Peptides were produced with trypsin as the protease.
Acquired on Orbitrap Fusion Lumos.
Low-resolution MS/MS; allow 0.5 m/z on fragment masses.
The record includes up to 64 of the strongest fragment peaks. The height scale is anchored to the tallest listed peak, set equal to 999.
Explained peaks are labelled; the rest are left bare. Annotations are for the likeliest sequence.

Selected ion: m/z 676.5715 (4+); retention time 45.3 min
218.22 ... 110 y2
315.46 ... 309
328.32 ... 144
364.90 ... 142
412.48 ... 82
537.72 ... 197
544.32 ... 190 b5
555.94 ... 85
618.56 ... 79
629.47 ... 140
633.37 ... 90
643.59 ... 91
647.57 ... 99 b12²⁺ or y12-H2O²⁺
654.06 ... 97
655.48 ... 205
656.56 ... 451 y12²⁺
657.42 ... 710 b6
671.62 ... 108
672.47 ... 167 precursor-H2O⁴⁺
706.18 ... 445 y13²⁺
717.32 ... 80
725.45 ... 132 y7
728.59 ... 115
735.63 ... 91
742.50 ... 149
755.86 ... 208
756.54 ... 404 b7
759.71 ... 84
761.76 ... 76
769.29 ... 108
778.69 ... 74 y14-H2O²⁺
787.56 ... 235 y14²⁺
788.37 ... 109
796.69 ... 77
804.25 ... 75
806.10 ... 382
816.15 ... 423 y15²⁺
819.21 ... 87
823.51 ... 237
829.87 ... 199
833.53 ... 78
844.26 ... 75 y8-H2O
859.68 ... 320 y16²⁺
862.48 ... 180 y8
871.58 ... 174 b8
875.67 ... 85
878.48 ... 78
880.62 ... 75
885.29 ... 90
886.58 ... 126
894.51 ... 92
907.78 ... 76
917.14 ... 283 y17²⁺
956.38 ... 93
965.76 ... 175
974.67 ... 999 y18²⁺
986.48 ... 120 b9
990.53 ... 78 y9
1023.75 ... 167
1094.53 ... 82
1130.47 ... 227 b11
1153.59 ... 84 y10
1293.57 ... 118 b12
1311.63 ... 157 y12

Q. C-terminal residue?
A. Lysine, written K.

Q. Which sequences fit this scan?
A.
  SGRENIVDDSGYVSAYKHAGTYDAK	0.99

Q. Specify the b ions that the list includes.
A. b5, b6, b7, b8, b9, b11 and b12.

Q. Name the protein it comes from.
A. Tubulin polymerization-promoting protein family member 3 (TPPP3, A0ABM5ETQ8), residues 163 to 187.